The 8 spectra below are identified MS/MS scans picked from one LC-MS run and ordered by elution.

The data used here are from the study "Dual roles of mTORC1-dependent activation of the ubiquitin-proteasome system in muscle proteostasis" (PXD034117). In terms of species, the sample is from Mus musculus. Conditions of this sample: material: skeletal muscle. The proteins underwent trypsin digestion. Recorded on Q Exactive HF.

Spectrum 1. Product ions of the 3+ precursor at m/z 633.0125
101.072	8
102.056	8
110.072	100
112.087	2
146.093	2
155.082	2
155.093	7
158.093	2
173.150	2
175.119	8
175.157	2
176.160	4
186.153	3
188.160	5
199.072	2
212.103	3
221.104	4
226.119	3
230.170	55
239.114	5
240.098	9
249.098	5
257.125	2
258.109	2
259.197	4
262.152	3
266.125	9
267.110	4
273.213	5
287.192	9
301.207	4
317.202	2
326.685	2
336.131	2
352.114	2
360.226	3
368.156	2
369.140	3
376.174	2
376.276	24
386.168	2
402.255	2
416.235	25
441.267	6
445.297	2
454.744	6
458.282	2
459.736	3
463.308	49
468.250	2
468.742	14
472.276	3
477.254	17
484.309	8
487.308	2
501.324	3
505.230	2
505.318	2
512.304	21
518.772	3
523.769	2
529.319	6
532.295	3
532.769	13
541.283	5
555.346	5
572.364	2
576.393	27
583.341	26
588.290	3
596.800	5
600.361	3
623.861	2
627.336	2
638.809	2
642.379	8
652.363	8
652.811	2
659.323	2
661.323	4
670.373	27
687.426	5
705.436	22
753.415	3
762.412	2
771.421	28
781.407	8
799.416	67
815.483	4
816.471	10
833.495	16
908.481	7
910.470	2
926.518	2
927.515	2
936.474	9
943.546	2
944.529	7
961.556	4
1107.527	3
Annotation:
  376.28 y1 +K[TMT6plex]
  463.31 y2 +S
  576.39 y3 +I
  705.44 y4 +E
  833.50 y5 +Q
  961.56 y6 +Q
  287.19 b1 +[TMT6plex]-G
  441.27 b3 +PG
  512.30 b4 +A
  583.34 b5 +A
  670.37 b6 +S
  799.42 b7 +E
  936.47 b8 +H
  468.74 b8++
  532.77 b9++ +Q
  596.80 b10++ +Q
  661.32 b11++ +E
  445.30 y2-H2O
  687.43 y4-H2O
  815.48 y5-H2O
  816.47 y5-NH3
  943.55 y6-H2O
  944.53 y6-NH3
  472.28 y6-H2O++
  652.36 b6-H2O
  781.41 b7-H2O
  459.74 b8-H2O++
  523.77 b9-H2O++
  588.29 b10-NH3++
  652.81 b11-NH3++
  259.20 a1
  484.31 a4
  555.35 a5
  642.38 a6
  771.42 a7
  908.48 a8
  627.34 parent-NH3+++
  155.08 internal PG
  226.12 internal PGA
  239.11 internal EH-CO
  240.10 internal QE-H2O
  249.10 internal EH-H2O
  257.13 internal QQ
  258.11 internal QE
  266.13 internal HQ
  267.11 internal EH
  368.16 internal QQE-H2O
  386.17 internal QQE
  101.07 Imm-Q
  102.06 Imm-E
  110.07 Imm-H
  230.17 cleaved tag
Possible identities:
- [TMT6plex]-GPGAASEHQQEISK[TMT6plex] - 0.99

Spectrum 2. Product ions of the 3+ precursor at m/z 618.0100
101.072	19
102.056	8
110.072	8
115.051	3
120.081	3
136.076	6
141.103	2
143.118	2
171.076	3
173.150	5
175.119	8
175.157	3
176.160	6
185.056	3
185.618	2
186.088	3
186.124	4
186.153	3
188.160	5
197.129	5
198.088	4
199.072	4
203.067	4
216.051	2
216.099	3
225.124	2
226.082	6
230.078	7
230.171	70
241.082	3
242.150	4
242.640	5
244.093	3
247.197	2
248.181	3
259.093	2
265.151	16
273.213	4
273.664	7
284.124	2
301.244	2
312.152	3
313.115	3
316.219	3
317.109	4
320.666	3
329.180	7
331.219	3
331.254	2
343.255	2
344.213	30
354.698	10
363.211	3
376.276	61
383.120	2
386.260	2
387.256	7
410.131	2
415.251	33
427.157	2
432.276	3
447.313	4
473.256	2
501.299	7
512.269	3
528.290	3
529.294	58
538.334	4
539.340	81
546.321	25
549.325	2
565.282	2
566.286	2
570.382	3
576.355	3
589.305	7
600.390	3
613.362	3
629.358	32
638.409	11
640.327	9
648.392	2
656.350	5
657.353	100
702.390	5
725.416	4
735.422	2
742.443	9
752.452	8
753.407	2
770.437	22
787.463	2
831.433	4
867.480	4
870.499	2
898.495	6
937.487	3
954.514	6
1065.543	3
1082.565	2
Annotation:
  376.28 y1 +K[TMT6plex]
  539.34 y2 +Y
  638.41 y3 +V
  752.45 y4 +N
  867.48 y5 +D
  954.51 y6 +S
  1082.57 y7 +Q
  344.21 b1 +[TMT6plex]-N
  415.25 b2 +A
  529.29 b3 +N
  657.35 b4 +Q
  770.44 b5 +I
  898.50 b6 +Q
  735.42 y4-NH3
  937.49 y6-NH3
  1065.54 y7-NH3
  512.27 b3-NH3
  640.33 b4-NH3
  753.41 b5-NH3
  316.22 a1
  387.26 a2
  501.30 a3
  629.36 a4
  742.44 a5
  870.50 a6
  185.06 internal SD-H2O
  186.09 internal AN
  198.09 internal QS-H2O
  203.07 internal SD
  216.10 internal QS
  230.08 internal DN
  242.15 internal QI
  317.11 internal SDN
  329.18 internal IQS
  101.07 Imm-Q
  136.08 Imm-Y
  230.17 cleaved tag
Possible identities:
- [TMT6plex]-NANQIQSDNVYK[TMT6plex] - 0.90

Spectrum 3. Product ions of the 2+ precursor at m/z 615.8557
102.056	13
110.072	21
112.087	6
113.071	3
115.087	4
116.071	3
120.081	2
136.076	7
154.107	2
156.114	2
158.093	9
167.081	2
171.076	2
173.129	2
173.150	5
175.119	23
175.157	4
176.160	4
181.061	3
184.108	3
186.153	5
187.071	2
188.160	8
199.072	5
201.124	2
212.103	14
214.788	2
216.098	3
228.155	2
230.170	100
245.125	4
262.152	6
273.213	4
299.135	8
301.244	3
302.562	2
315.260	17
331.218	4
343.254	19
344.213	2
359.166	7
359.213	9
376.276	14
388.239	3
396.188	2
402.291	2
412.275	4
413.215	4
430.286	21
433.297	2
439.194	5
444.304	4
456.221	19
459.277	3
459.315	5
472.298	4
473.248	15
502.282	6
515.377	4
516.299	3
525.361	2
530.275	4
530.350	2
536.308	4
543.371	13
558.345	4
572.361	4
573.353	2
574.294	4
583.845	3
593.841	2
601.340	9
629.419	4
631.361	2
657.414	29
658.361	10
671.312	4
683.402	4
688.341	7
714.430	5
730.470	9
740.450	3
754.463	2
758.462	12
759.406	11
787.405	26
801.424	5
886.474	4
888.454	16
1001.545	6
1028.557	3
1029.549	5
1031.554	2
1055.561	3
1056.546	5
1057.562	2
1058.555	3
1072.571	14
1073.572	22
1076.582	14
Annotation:
  175.12 y1 +R
  262.15 y2 +S
  473.25 y4 +PN
  574.29 y5 +T
  688.34 y6 +N
  801.42 y7 +I
  888.45 y8 +S
  343.25 b1 +[TMT6plex]-L
  430.29 b2 +S
  543.37 b3 +I
  657.41 b4 +N
  758.46 b5 +T
  158.09 y1-NH3
  245.13 y2-NH3
  359.17 y3-NH3
  456.22 y4-NH3
  671.31 y6-NH3
  412.28 b2-H2O
  525.36 b3-H2O
  740.45 b5-H2O
  315.26 a1
  402.29 a2
  515.38 a3
  629.42 a4
  730.47 a5
  299.14 internal PNS
  112.09 Imm-R-NH3
  230.17 cleaved tag
Possible identities:
- [TMT6plex]-LSINTPNSR - 0.99

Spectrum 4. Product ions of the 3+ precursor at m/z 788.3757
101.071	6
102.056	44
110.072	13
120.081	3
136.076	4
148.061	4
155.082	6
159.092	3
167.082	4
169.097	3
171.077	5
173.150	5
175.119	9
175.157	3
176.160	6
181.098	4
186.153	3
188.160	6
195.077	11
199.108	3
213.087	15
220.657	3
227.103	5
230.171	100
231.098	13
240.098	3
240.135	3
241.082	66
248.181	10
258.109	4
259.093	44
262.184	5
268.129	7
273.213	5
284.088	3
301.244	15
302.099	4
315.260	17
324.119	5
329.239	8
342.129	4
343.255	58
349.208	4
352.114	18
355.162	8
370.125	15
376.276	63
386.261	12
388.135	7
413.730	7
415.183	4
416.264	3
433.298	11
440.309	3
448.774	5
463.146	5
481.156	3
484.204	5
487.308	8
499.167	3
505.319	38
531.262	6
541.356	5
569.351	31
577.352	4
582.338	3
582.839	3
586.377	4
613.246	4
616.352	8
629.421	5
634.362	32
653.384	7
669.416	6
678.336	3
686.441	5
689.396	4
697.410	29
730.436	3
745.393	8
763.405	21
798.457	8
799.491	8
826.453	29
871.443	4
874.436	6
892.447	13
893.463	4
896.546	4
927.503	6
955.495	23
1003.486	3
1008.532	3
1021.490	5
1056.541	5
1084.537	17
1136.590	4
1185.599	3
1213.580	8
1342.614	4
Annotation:
  376.28 y1 +K[TMT6plex]
  505.32 y2 +E
  634.36 y3 +E
  763.41 y4 +E
  892.45 y5 +E
  1021.49 y6 +E
  343.26 b1 +[TMT6plex]-L
  440.31 b2 +P
  569.35 b3 +E
  697.41 b4 +Q
  826.45 b5 +E
  955.50 b6 +E
  1084.54 b7 +E
  1213.58 b8 +E
  1342.61 b9 +E
  487.31 y2-H2O
  616.35 y3-H2O
  745.39 y4-H2O
  874.44 y5-H2O
  1003.49 y6-H2O
  315.26 a1
  541.36 a3
  669.42 a4
  798.46 a5
  927.50 a6
  1056.54 a7
  355.16 internal PEQ
  370.13 internal EEE-H2O
  388.14 internal EEE
  484.20 internal PEQE
  613.25 internal PEQEE
  101.07 Imm-Q
  102.06 Imm-E
  230.17 cleaved tag
Possible identities:
- [TMT6plex]-LPEQEEEEEEEEEEK[TMT6plex] - 0.99

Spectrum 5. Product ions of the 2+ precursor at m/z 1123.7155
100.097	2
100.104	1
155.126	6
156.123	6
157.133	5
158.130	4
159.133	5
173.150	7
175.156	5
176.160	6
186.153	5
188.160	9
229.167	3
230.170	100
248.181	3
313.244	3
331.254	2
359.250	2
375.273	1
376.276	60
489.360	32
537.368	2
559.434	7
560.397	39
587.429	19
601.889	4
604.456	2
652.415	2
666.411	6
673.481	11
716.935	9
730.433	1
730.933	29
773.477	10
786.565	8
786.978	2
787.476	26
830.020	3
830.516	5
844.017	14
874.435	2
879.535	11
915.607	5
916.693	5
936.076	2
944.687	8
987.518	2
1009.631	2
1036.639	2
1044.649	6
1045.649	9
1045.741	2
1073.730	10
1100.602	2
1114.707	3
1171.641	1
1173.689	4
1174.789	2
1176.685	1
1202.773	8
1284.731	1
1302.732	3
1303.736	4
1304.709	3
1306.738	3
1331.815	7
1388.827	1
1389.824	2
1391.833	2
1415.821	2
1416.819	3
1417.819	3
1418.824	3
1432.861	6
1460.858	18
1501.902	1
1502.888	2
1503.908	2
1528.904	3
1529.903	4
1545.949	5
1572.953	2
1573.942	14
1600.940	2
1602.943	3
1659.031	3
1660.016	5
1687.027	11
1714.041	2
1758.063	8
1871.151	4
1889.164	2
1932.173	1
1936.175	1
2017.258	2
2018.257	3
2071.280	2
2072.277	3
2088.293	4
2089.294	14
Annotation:
  376.28 y1 +K[TMT6plex]
  489.36 y2 +L
  560.40 y3 +A
  673.48 y4 +I
  786.57 y5 +L
  915.61 y6 +E
  1044.65 y7 +E
  1173.69 y8 +E
  1302.73 y9 +E
  587.43 b1 +[TMT6plex]-K[TMT6plex]
  944.69 b2 +K[TMT6plex]
  1073.73 b3 +E
  1202.77 b4 +E
  1331.82 b5 +E
  666.41 b5++
  1460.86 b6 +E
  730.93 b6++
  1573.94 b7 +L
  787.48 b7++
  1687.03 b8 +I
  844.02 b8++
  1758.06 b9 +A
  879.54 b9++
  1871.15 b10 +L
  936.08 b10++
  359.25 y1-NH3
  1284.73 y9-H2O
  559.43 a1
  916.69 a2
  1045.74 a3
  1432.86 a6
  1545.95 a7
  1659.03 a8
  1114.71 parent-H2O++
  230.17 cleaved tag
  1303.74 y9 isotope
Possible identities:
- [TMT6plex]-K[TMT6plex]K[TMT6plex]EEEELIALK[TMT6plex] - 0.99

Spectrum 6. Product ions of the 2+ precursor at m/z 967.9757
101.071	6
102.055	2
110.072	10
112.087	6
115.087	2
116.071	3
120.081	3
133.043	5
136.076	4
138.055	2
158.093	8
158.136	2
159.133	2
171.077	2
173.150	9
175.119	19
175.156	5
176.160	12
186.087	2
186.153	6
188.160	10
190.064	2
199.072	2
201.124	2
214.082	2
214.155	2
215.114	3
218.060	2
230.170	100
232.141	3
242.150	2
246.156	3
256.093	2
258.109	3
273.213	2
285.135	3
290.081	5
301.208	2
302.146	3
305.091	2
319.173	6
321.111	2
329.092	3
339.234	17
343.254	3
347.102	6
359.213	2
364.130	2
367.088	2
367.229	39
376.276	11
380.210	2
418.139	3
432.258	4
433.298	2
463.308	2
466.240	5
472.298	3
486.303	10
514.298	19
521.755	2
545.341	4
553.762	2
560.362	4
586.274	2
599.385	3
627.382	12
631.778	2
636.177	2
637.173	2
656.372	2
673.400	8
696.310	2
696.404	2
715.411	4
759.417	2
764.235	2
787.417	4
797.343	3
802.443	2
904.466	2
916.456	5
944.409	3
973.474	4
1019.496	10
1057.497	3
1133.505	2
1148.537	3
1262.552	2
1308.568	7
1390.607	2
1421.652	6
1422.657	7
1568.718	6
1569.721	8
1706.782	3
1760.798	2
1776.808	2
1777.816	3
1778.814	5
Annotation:
  175.12 y1 +R
  232.14 y2 +G
  319.17 y3 +S
  432.26 y4 +L
  545.34 y5 +L
  673.40 y6 +Q
  802.44 y7 +E
  1019.50 y9 +GC[Carbamidomethyl]
  1148.54 y10 +E
  1308.57 y11 +C[Carbamidomethyl]
  1421.65 y12 +I
  1568.72 y13 +F
  367.23 b1 +[TMT6plex]-H
  514.30 b2 +F
  627.38 b3 +I
  787.42 b4 +C[Carbamidomethyl]
  916.46 b5 +E
  973.47 b6 +G
  1133.51 b7 +C[Carbamidomethyl]
  1262.55 b8 +E
  631.78 b8++
  1390.61 b9 +Q
  158.09 y1-NH3
  215.11 y2-NH3
  302.15 y3-NH3
  656.37 y6-NH3
  339.23 a1
  486.30 a2
  599.39 a3
  759.42 a4
  190.06 internal GC[Carbamidomethyl]-CO
  201.12 internal LS
  214.16 internal QL-CO
  218.06 internal GC[Carbamidomethyl]
  242.15 internal QL
  258.11 internal EQ
  290.08 internal C[Carbamidomethyl]E
  329.09 internal C[Carbamidomethyl]EG-H2O
  347.10 internal C[Carbamidomethyl]EG
  418.14 internal C[Carbamidomethyl]EQ
  101.07 Imm-Q
  102.06 Imm-E
  110.07 Imm-H
  112.09 Imm-R-NH3
  120.08 Imm-F
  133.04 Imm-C(cam)
  230.17 cleaved tag
  1422.66 y12 isotope
  1569.72 y13 isotope
Possible identities:
- [TMT6plex]-HFIC[Carbamidomethyl]EGC[Carbamidomethyl]EQLLSGR - 0.99

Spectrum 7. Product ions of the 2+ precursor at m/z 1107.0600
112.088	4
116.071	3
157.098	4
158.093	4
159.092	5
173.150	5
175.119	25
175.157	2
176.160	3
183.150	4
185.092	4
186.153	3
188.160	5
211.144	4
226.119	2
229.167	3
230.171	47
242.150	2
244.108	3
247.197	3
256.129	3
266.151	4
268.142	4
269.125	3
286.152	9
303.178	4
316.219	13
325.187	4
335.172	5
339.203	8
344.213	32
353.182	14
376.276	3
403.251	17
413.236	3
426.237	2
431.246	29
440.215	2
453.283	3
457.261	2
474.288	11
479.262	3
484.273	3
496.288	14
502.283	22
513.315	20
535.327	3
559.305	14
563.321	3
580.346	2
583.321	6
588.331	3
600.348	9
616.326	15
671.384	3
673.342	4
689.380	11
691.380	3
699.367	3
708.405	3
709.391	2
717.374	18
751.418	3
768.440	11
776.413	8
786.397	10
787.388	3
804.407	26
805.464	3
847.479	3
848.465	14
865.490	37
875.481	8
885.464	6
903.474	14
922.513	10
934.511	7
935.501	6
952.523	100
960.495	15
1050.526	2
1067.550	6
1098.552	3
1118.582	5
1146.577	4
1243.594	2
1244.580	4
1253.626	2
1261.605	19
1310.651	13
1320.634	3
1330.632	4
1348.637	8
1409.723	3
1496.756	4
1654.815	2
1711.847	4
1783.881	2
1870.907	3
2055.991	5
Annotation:
  175.12 y1 +R
  303.18 y2 +Q
  513.32 y4 +PL
  600.35 y5 +S
  671.38 y6 +A
  768.44 y7 +P
  865.49 y8 +P
  952.52 y9 +S
  1067.55 y10 +D
  1253.63 y11 +W
  1310.65 y12 +G
  1409.72 y13 +V
  1496.76 y14 +S
  1654.82 y16 +GT
  1711.85 y17 +G
  344.21 b1 +[TMT6plex]-N
  431.25 b2 +S
  502.28 b3 +A
  559.31 b4 +G
  616.33 b5 +G
  717.37 b6 +T
  804.41 b7 +S
  903.47 b8 +V
  960.50 b9 +G
  1146.58 b10 +W
  1261.61 b11 +D
  1348.64 b12 +S
  158.09 y1-NH3
  286.15 y2-NH3
  496.29 y4-NH3
  583.32 y5-NH3
  751.42 y7-NH3
  847.48 y8-H2O
  848.47 y8-NH3
  934.51 y9-H2O
  935.50 y9-NH3
  1050.53 y10-NH3
  413.24 b2-H2O
  484.27 b3-H2O
  699.37 b6-H2O
  786.40 b7-H2O
  885.46 b8-H2O
  1243.59 b11-H2O
  1244.58 b11-NH3
  1330.63 b12-H2O
  316.22 a1
  403.25 a2
  474.29 a3
  588.33 a5
  689.38 a6
  776.41 a7
  875.48 a8
  1118.58 a10
  1320.63 a12
  1098.55 parent-NH3++
  157.10 internal VG
  183.15 internal PL-CO
  185.09 internal SP
  211.14 internal PL
  242.15 internal LQ
  244.11 internal GW
  256.13 internal PAS
  266.15 internal PPA
  339.20 internal PLQ
  353.18 internal SPPA
  426.24 internal SPLQ
  563.32 internal PPASPL
  112.09 Imm-R-NH3
  159.09 Imm-W
  230.17 cleaved tag
Possible identities:
- [TMT6plex]-NSAGGTSVGWDSPPASPLQR - 0.99

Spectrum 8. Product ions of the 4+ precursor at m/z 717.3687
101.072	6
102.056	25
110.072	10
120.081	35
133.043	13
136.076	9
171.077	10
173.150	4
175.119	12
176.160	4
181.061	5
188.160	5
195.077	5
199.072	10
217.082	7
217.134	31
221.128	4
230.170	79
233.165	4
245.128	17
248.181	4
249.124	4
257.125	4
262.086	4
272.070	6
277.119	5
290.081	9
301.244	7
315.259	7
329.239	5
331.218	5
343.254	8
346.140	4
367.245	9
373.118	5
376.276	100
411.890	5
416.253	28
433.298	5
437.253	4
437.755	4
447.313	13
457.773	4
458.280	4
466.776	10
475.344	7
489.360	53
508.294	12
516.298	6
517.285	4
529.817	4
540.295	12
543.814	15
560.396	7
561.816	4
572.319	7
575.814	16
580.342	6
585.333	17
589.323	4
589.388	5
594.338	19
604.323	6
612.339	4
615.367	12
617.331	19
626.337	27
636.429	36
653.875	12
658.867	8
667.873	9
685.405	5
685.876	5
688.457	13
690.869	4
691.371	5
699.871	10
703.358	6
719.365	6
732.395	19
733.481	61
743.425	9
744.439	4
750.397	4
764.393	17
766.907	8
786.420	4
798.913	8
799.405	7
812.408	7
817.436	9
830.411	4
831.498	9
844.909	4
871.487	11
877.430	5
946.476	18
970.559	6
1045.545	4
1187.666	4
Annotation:
  376.28 y1 +K[TMT6plex]
  489.36 y2 +I
  636.43 y3 +F
  733.48 y4 +P
  367.25 y4++
  831.50 b3 +[TMT6plex]-EK[TMT6plex]D
  416.25 b3++
  466.78 b4++ +T
  540.30 b5++ +M[Oxidation]
  575.81 b6++ +A
  626.34 b7++ +T
  699.87 b8++ +F
  764.39 b9++ +E
  457.77 b4-H2O++
  1187.67 b7-CH4SO
  617.33 b7-H2O++
  690.87 b8-H2O++
  331.22 a1
  199.07 internal DT-H2O
  217.08 internal DT
  217.13 internal PF-CO
  221.13 internal TF-CO
  245.13 internal PF
  249.12 internal TF
  262.09 internal EC[Carbamidomethyl]-CO
  272.07 internal EC[Carbamidomethyl]-H2O
  277.12 internal FE
  290.08 internal EC[Carbamidomethyl]
  102.06 Imm-E
  120.08 Imm-F
  133.04 Imm-C(cam)
  230.17 cleaved tag
  691.37 b8-H2O++ isotope
Possible identities:
- [TMT6plex]-EK[TMT6plex]DTM[Oxidation]ATFEC[Carbamidomethyl]ETSEPFIK[TMT6plex] - 0.99